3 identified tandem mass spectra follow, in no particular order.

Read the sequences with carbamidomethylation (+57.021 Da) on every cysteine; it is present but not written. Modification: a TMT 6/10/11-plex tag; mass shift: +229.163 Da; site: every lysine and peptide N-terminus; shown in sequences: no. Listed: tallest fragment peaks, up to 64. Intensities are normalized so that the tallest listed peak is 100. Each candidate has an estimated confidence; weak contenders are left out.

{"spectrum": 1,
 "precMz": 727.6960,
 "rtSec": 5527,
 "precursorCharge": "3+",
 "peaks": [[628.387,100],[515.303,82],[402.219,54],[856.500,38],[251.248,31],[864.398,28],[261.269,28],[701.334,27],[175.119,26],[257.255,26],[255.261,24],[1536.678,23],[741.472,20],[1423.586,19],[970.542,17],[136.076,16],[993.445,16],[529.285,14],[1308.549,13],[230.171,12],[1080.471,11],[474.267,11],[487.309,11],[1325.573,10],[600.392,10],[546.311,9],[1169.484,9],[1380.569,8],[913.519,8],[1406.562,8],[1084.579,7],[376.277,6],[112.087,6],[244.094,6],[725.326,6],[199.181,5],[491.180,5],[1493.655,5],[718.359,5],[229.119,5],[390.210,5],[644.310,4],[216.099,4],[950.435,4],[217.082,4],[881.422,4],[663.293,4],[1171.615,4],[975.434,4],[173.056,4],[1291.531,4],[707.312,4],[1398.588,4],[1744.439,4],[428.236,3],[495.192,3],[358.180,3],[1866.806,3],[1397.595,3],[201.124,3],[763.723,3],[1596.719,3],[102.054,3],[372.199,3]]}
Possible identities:
1) GDIIIDGGNSEYGDTNRR | very high
Matched intensity: 74% | Taxon: Mytilus galloprovincialis
Fragment ions:
102.054 → E immonium
112.087 → R-NH3 immonium
136.076 → Y immonium
173.056 → internal DG
175.119 → y1
201.124 → internal DI-CO
216.099 → internal TN
217.082 → internal SE
229.119 → internal DI
230.171 → tag ion
372.199 → internal TNR
402.219 → b2
428.236 → y3-NH3
487.309 → a3
515.303 → b3
529.285 → y4-NH3
546.311 → y4
600.392 → a4
628.387 → b4
644.310 → y5-NH3
663.293 → y12 2+
701.334 → y6-NH3
718.359 → y6
741.472 → b5
856.500 → b6
864.398 → y7-NH3
881.422 → y7
913.519 → b7
970.542 → b8
993.445 → y8-NH3
1080.471 → y9-NH3
1084.579 → b9
1171.615 → b10
1308.549 → y12-NH3
1325.573 → y12
1423.586 → y13-NH3
1536.678 → y14-NH3

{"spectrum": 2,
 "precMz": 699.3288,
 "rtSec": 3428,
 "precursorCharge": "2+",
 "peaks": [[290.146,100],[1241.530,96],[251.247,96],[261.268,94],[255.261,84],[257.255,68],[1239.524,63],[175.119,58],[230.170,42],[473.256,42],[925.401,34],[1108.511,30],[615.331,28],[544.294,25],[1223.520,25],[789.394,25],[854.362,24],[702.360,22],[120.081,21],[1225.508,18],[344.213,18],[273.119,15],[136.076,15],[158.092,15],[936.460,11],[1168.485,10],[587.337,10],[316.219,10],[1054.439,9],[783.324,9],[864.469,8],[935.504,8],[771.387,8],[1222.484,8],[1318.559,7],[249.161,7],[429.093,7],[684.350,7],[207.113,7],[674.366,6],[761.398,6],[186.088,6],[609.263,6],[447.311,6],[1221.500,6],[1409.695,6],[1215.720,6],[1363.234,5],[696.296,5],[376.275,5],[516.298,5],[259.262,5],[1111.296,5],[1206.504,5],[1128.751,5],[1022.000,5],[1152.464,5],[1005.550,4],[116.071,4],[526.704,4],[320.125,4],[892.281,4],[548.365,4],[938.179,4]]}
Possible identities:
1) NEAASSFGDDR | very high
Matched intensity: 46%
Fragment ions:
120.081 → F immonium
158.092 → y1-NH3
175.119 → y1
230.170 → tag ion
273.119 → y2-NH3
290.146 → y2
316.219 → a1
320.125 → internal FGD
344.213 → b1
473.256 → b2
516.298 → a3
544.294 → b3
587.337 → a4
609.263 → y5
615.331 → b4
674.366 → a5
684.350 → b5-H2O
696.296 → y6
702.360 → b5
761.398 → a6
771.387 → b6-H2O
783.324 → y7
789.394 → b6
854.362 → y8
925.401 → y9
936.460 → b7
1054.439 → y10
1108.511 → b9
1206.504 → b10-NH3

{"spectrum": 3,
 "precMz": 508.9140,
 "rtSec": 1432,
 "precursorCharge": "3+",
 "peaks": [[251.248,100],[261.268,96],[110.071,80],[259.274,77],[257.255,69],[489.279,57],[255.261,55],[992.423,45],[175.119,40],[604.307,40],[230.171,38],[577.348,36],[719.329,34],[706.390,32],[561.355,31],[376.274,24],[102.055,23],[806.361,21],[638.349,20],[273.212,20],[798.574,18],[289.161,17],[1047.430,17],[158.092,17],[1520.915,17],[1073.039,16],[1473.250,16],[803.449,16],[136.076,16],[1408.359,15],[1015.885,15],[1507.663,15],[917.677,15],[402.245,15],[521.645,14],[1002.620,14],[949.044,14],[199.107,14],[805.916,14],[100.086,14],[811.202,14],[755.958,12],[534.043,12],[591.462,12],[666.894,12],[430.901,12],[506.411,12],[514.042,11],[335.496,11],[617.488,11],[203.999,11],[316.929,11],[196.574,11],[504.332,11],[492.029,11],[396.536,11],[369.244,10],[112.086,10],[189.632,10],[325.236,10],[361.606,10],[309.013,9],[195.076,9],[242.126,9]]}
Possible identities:
1) RM[+15.9949]GESDDSLNR | very high
Matched intensity: 24% | Taxon: Mytilus galloprovincialis
Fragment ions:
102.055 → E immonium
112.086 → R-NH3 immonium
158.092 → y1-NH3
175.119 → y1
230.171 → tag ion
289.161 → y2
402.245 → y3
489.279 → y4
604.307 → y5
719.329 → y6
806.361 → y7
992.423 → y9

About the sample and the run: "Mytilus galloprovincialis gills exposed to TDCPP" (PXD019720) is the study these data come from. organism=Mytilus galloprovincialis. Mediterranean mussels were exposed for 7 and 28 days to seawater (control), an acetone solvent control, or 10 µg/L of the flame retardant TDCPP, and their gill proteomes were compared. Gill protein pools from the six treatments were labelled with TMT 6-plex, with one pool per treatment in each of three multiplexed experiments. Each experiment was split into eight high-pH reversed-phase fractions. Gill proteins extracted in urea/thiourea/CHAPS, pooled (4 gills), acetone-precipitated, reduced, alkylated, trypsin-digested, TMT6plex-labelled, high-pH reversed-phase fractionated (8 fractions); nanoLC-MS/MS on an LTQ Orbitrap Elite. Protease for the digest: trypsin. Spectra from LTQ Orbitrap Elite.